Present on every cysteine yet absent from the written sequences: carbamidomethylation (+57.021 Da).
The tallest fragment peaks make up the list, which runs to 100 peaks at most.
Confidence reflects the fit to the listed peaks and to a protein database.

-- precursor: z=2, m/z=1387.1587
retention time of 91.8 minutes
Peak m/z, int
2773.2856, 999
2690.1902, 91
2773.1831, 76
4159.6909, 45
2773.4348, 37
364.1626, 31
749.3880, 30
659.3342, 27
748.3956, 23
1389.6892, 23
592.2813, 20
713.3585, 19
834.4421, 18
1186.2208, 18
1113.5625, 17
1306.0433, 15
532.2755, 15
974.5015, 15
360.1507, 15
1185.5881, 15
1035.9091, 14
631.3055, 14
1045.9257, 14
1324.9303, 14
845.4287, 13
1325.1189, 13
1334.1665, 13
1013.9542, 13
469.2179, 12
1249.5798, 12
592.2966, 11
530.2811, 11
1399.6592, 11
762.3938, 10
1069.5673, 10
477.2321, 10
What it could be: {"FEVTVTAPETVSIDDEFMAVEVCGK": 0.90}
Modifications: only the fixed ones
Molecular formula: C121H189N27O43S2
Calculated mass: 2772.2874 Da
Precursor mass error: +5.6 ppm
Matched intensity: 9%
Bonds covered: 7 of 24
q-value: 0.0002
Neutral mass: 2772.303 Da
Peak identities: y_3 at 364.1626 | y_5 at 592.2813 | y_7 at 762.3938 | b_4 at 477.2321 | b_7 at 748.3956 | b_8 at 845.4287 | b_9 at 974.5015 | b_6-H2O at 659.3342

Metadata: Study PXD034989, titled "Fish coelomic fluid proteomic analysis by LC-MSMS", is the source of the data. The proteins had been digested by trypsin. The instrument used was timsTOF Pro.